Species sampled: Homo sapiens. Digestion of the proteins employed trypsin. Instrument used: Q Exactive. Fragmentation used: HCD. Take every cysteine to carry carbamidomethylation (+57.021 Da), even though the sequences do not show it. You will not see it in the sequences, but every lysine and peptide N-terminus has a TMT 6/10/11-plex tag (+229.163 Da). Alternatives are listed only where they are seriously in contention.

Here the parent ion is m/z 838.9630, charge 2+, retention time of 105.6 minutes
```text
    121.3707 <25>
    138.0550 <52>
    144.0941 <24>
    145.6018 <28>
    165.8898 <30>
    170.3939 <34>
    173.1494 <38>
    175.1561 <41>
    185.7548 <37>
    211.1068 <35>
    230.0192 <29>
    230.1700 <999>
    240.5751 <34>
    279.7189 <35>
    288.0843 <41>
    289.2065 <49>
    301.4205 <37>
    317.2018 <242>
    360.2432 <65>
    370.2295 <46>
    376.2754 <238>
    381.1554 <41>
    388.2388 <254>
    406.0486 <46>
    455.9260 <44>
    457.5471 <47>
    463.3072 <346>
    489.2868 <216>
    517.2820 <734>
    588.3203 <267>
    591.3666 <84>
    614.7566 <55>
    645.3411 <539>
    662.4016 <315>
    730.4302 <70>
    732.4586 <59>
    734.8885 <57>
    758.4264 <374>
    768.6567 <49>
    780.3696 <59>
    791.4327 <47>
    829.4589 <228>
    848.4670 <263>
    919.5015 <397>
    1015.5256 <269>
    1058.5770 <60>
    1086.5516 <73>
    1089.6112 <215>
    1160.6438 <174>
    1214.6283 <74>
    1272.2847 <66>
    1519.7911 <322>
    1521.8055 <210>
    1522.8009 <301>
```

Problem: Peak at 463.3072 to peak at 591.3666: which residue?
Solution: The separation is 128.0594, consistent with glutamine (Q) at residue mass 128.0586.

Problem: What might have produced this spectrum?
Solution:
  SAEAGIAGEAQSK (almost certain)

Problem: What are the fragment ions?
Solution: 230.1700 [cleaved tag]; 289.2065 [a1]; 317.2018 [b1]; 360.2432 [a2]; 370.2295 [b2-H2O]; 376.2754 [y1]; 388.2388 [b2]; 463.3072 [y2]; 489.2868 [a3]; 517.2820 [b3]; 588.3203 [b4]; 591.3666 [y3]; 645.3411 [b5]; 662.4016 [y4]; 730.4302 [a6]; 758.4264 [b6]; 829.4589 [b7]; 848.4670 [y6]; 919.5015 [y7]; 1015.5256 [b9]; 1086.5516 [b10]; 1089.6112 [y9]; 1160.6438 [y10]; 1214.6283 [b11]

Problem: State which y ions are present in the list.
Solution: y1, y2, y3, y4, y6, y7, y9 and y10.

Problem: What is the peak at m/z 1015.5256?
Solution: For m/z 1015.5256, the assignment is b9: the first 9 residues (SAEAGIAGE), charge 1+.

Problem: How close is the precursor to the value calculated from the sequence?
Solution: Taking 838.9646 as the calculated m/z, the error equals -1.9 ppm.

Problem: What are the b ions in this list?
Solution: b1, b2, b3, b4, b5, b6, b7, b9, b10 and b11.